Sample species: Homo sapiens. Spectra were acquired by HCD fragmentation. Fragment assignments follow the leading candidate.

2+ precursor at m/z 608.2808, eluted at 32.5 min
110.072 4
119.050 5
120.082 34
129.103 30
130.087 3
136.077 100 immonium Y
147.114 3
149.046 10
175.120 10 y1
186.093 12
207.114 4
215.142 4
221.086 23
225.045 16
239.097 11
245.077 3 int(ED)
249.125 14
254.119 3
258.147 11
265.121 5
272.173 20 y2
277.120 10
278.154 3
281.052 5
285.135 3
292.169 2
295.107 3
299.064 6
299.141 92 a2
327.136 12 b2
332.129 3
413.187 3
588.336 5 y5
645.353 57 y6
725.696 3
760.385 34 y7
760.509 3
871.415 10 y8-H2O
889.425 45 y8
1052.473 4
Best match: YYEDGGMKPR (almost certain, 99%)
Modified residues: none | Calculated monoisotopic mass: 1214.5390 Da | Share of listed intensity explained: 62% | Bond coverage: 6 of 9 | Protein: Coiled-coil domain-containing protein 50 (CCDC50, Q8IVM0) | Location: 145-154 | Organism: Homo sapiens